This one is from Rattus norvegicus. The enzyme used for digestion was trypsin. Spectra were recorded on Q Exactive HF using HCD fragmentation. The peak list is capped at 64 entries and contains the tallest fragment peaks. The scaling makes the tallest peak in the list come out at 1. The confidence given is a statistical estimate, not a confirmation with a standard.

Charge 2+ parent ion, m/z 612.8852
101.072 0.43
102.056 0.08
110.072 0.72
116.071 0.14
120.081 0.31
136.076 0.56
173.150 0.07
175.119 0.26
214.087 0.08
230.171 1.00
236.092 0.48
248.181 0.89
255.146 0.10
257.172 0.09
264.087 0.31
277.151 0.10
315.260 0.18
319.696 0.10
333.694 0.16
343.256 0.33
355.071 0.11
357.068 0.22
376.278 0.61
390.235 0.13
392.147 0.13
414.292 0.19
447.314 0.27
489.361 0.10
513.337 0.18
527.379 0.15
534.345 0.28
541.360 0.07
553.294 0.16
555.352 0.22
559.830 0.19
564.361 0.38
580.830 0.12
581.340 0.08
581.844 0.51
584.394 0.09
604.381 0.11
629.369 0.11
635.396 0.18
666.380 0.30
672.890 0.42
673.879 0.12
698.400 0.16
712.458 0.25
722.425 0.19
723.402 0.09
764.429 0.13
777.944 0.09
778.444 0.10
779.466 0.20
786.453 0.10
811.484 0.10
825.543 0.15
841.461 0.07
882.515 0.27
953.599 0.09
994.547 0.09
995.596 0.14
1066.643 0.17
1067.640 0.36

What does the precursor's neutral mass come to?
(m/z − 1.00728) × 2 = 1223.756 Da.

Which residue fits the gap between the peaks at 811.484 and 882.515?
The spacing comes out at 71.031. That corresponds to alanine (A), residue mass 71.037.

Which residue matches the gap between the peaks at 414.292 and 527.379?
Spacing 113.087 -> leucine or isoleucine (L/I), residue mass 113.084.

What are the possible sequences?
[+229.1629]-LALGQLQRP
Match probability: 0.99
Alternative assignments: n/a

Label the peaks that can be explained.
| m/z | ion |
|---|---|
| 101.072 | imm Q |
| 116.071 | y1 |
| 230.171 | cleaved tag |
| 255.146 | y2-NH3 |
| 315.260 | a1 |
| 343.256 | b1 |
| 414.292 | b2 |
| 527.379 | b3 |
| 555.352 | b8++ |
| 584.394 | b4 |
| 604.381 | precursor-NH3++ |
| 698.400 | y6 |
| 712.458 | b5 |
| 811.484 | y7 |
| 825.543 | b6 |
| 882.515 | y8 |
| 953.599 | b7 |

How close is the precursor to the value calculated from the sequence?
The theoretical m/z is 612.8849, which gives an error of +0.4 ppm.

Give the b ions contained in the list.
b1, b2, b3, b4, b5, b6, b7 and b8.